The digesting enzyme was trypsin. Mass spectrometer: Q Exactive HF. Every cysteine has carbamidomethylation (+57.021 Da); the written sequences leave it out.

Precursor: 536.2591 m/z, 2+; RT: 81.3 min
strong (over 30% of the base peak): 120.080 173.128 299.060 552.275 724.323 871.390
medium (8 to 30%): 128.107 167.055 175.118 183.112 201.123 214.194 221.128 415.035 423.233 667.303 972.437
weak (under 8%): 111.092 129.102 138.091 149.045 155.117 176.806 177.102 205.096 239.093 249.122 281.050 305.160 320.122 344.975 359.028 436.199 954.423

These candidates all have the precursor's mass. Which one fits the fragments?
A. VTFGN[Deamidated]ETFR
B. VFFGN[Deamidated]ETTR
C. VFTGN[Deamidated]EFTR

Choice A, VTFGN[Deamidated]ETFR.

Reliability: 0.99
Explained peaks:
120.08 imm. F
173.13 a2
175.12 y1
177.10 internal FG-CO
183.11 b2-H2O
201.12 b2
205.10 internal FG
221.13 internal TF-CO
249.12 internal TF
305.16 y2-NH3
320.12 internal FGN[Deamidated]
423.23 y3
436.20 y7++
552.28 y4
667.30 y5
724.32 y6
871.39 y7
954.42 y8-H2O
972.44 y8